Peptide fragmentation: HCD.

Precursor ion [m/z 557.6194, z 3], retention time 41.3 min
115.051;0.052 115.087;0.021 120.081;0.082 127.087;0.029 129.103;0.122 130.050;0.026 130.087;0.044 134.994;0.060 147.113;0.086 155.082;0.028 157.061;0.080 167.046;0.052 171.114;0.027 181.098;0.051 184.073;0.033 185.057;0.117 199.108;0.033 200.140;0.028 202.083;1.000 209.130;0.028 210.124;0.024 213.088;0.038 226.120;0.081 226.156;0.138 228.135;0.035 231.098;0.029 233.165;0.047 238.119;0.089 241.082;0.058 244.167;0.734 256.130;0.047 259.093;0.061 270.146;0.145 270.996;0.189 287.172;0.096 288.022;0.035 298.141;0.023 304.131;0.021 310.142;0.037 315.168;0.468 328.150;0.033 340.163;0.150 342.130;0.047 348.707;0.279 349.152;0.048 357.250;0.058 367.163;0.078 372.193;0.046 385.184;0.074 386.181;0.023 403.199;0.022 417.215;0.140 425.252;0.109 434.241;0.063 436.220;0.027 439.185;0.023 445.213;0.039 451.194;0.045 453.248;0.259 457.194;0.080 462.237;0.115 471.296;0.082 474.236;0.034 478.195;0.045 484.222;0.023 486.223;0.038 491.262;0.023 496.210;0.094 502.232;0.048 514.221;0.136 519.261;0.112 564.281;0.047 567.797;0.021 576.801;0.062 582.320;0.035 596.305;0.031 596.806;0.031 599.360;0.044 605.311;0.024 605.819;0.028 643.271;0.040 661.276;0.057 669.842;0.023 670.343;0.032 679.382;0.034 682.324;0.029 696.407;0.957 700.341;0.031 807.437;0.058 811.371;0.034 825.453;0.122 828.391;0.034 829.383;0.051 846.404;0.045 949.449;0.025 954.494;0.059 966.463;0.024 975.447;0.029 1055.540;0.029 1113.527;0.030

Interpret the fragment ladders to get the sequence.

Given a precursor m/z of 557.6194 and a charge of 3+, the neutral mass equals 1669.836 Da.

y series, reading in from the C-terminus, initial value water plus a proton (19.018):
y1 147.113: +128.095 = K
y2 244.167: +97.054 = P
y3 357.250: +113.083 = L/I
y4 471.296: +114.046 = N
y5 599.360: +128.064 = Q
y6 696.407: +97.047 = P
y7 825.453: +129.046 = E
y8 954.494: +129.041 = E
y9 1055.540: +101.046 = T
MH+ - last y ion: 615.30 = unidentified residues

b ladder, starting at 1.007 for a proton, read from the N-terminus:
b2 202.083: +201.076 = a mass that would fit N + S
b3 315.168: +113.085 = L/I
b4 462.237: +147.069 = F
b5 519.261: +57.024 = G
b? 846.404: +327.143 = unidentified residues
b? 975.447: +129.043 = E

Between the cleavages of b 519.261 and y 1055.540, by the precursor mass: 97.05 = P

From these steps alone: [201.076]LFGPTEEPQNLPK. Read L as L or I.

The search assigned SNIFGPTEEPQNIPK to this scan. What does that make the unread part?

201.076 = SN (calculated 201.075)
Peptide mass: 1669.831 Da (calculated).

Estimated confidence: 0.99
Assigned peaks: {"120.081": "imm. F", "127.087": "internal GP-28", "129.103": "y1-18", "130.087": "y1-17", "147.113": "y1", "155.082": "internal GP", "171.114": "internal PT-28", "181.098": "internal PT-18", "184.073": "b2-18", "185.057": "b2-17", "199.108": "internal PT", "200.140": "internal NI-28", "202.083": "b2", "213.088": "internal TE-18", "226.120": "internal PQ", "226.156": "y2-18", "228.135": "internal NI", "231.098": "internal TE", "238.119": "internal GPT-18", "241.082": "internal EE-18", "244.167": "y2", "256.130": "internal GPT", "259.093": "internal EE", "287.172": "a3", "298.141": "b3-17", "310.142": "internal PTE-18", "315.168": "b3", "328.150": "internal PTE", "340.163": "internal PQN", "348.707": "y6^2", "357.250": "y3", "403.199": "internal FGPT", "434.241": "a4", "445.213": "b4-17", "453.248": "internal PQNI", "457.194": "internal PTEE", "462.237": "b4", "471.296": "y4", "491.262": "a5", "502.232": "b5-17", "519.261": "b5", "567.797": "y10-18^2", "576.801": "y10^2", "596.305": "y11-18^2", "596.806": "y11-18^2+i", "599.360": "y5", "605.311": "y11^2", "605.819": "y11^2+i", "669.842": "y12-18^2", "670.343": "y12-18^2+i", "679.382": "y6-17", "696.407": "y6", "807.437": "y7-18", "825.453": "y7", "828.391": "b8-18", "829.383": "b8-17", "846.404": "b8", "954.494": "y8", "975.447": "b9", "1055.540": "y9"}